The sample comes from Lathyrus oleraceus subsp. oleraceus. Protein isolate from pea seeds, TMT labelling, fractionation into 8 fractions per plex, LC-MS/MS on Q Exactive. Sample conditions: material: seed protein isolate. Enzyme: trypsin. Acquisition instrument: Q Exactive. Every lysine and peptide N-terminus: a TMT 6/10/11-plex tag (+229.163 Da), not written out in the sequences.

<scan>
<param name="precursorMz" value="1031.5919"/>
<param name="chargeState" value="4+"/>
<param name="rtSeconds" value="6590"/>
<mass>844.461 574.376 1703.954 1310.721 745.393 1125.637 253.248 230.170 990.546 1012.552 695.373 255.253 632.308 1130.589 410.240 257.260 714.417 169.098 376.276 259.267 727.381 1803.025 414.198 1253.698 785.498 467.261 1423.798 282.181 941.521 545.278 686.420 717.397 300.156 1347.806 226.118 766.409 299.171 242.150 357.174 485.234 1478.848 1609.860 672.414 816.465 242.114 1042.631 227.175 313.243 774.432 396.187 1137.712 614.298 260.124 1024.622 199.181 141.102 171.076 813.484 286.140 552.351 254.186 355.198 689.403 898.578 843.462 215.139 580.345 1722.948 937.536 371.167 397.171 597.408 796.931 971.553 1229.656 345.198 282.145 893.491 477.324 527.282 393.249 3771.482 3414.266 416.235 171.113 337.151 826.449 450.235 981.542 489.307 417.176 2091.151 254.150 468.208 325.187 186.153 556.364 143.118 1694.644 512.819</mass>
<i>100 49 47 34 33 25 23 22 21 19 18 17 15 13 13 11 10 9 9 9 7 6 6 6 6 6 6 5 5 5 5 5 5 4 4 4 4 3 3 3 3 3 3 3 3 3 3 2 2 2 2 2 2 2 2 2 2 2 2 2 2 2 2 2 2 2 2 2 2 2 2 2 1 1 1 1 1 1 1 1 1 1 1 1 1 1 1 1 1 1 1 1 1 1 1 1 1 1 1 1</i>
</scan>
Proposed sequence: DAESIVPAIQGIDALIILTSAVPQMKPGFDPTK
Posterior probability: 99%
Other candidates: none
Precursor error: +3.1 ppm; Intensity explained: 76%; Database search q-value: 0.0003; From protein: NAD(P)-binding domain-containing protein (KIW84_076528, A0A9D5A2H6); Species: Pisum sativum; Neutral mass: 4122.338 Da; Order not fixed by the main ion series: D13-A14, I16-S20, P23-Q24, G28-F29
Peak identities:
y1 376.276
y2 477.324
y3 574.376
y4 689.403
y6 893.491
y7 990.546
y8 1347.806
y9 1478.848
y11 1703.954
y12 1803.025
y13^2 937.536
b1 345.198
b2 416.235
b3 545.278
b4 632.308
b5 745.393
b6 844.461
b7 941.521
b8 1012.552
b9 1125.637
b10 1253.698
b11 1310.721
b12 1423.798
b14 1609.860
b15 1722.948
y3-H2O 556.364
b4-H2O 614.298
b5-H2O 727.381
b6-H2O 826.449
a5 717.397
a6 816.465
internal-PA-CO 141.102
internal-GI-CO 143.118
internal-PA 169.098
internal-GI 171.113
internal-LI-CO 199.181
internal-LT 215.139
internal-PQ 226.118
internal-LI 227.175
internal-TSA-H2O 242.114
internal-IQ 242.150
internal-TSA 260.124
internal-PAI 282.181
internal-GID 286.140
internal-IQG 299.171
internal-IDA 300.156
internal-VPQ 325.187
internal-SAVP 355.198
internal-PAIQ 410.240
internal-QGID 414.198
internal-PGFD 417.176
internal-PAIQG 467.261
internal-MK 489.307
internal-PAIQGI 580.345
internal-PQMK 714.417
whole tag 230.170